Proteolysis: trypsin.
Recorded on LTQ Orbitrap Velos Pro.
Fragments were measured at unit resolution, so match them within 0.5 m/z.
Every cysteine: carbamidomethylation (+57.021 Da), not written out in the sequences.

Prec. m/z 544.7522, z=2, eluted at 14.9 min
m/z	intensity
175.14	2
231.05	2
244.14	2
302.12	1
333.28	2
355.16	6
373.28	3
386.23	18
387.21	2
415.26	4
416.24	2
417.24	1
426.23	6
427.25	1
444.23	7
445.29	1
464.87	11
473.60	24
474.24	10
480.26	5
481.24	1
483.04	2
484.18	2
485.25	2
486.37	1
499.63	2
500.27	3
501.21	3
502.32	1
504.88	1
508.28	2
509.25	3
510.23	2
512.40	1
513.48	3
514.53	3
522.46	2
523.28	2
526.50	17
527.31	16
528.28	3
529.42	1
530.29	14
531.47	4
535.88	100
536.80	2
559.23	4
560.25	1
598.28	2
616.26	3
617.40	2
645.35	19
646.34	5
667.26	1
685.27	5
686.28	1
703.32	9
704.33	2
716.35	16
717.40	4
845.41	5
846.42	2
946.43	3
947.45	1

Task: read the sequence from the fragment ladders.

Precursor m/z = 544.7522, charge = 2+, neutral mass = 1087.490 Da.

y ladder, read from the C-terminal end, beginning with water plus a proton (19.018):
y ion 386.23: +367.21 = a gap that this step does not resolve
y ion 530.29: +144.06 = a gap that could be G + S
y ion 645.35: +115.06 = D
y ion 716.35: +71.00 = A
y ion 845.41: +129.06 = E
y ion 946.43: +101.02 = T
MH+ exceeds the last y ion by 142.07, corresponding to perhaps A + A

Here is the b series, read from the N-terminus and starting from a proton (1.007):
b ion 373.28: +372.27 = perhaps W + W
b ion 444.23: +70.95 = A
b ion 559.23: +115.00 = D
b ion 616.26: +57.03 = G
b ion 703.32: +87.06 = S
How far from the last b ion to MH+ minus water? 367.17 = a gap that this step does not resolve

Result: [142.07 Da]TEADGS[367.21 Da], incomplete where a mass is shown.

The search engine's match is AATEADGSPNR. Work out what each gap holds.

AA weighs 142.074, for the gap of 142.07.
PNR weighs 367.197, for the gap of 367.21.
Peptide mass: 1087.489 Da (calculated).

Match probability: 99%
Assignments: 386.23 [y3+], 530.29 [y5+], 645.35 [y6+], 716.35 [y7+], 845.41 [y8+], 946.43 [y9+], 473.60 [y9++], 509.25 [y10++], 373.28 [b4+], 444.23 [b5+], 559.23 [b6+], 616.26 [b7+], 703.32 [b8+], 464.87 [y9-H2O++], 355.16 [b4-H2O+], 426.23 [b5-H2O+], 685.27 [b8-H2O+], 535.88 [p-H2O++], 387.21 [y3+ 13C], 427.25 [b5-H2O+ 13C], 445.29 [b5+ 13C], 531.47 [y5+ 13C], 560.25 [b6+ 13C], 646.34 [y6+ 13C], 686.28 [b8-H2O+ 13C], 704.33 [b8+ 13C], 717.40 [y7+ 13C], 846.42 [y8+ 13C], 947.45 [y9+ 13C]